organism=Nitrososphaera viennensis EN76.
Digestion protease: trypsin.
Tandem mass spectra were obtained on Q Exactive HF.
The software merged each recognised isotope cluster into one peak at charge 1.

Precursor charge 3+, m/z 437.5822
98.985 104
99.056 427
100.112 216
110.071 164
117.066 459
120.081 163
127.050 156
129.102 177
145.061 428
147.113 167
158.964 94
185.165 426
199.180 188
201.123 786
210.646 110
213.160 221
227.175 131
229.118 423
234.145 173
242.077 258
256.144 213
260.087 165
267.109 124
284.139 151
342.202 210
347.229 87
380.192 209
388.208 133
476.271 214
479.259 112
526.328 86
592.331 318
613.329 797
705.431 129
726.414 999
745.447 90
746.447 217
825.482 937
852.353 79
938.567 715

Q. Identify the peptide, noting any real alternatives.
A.
- GSDILVIHEISK - secure, 99%

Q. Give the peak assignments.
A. {"726.41": "y_6", "825.48": "y_7", "613.33": "y_5", "201.12": "internal-IS", "938.57": "y_8", "117.07": "a_2", "145.06": "b_2", "185.17": "internal-LV-28", "229.12": "internal-DI", "242.08": "b_3-18", "213.16": "internal-LV", "476.27": "y_4", "342.20": "internal-DIL", "380.19": "internal-IHE", "199.18": "internal-IL-28", "129.10": "y_1-18", "234.15": "y_2", "147.11": "y_1", "260.09": "b_3", "110.07": "H immonium", "127.05": "b_2-18", "227.18": "internal-IL", "267.11": "internal-HE", "479.26": "internal-VIHE", "347.23": "y_3", "526.33": "y_9^2+"}

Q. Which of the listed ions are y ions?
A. y1, y2, y3, y4, y5, y6, y7, y8 and y9.

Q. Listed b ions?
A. b2 and b3.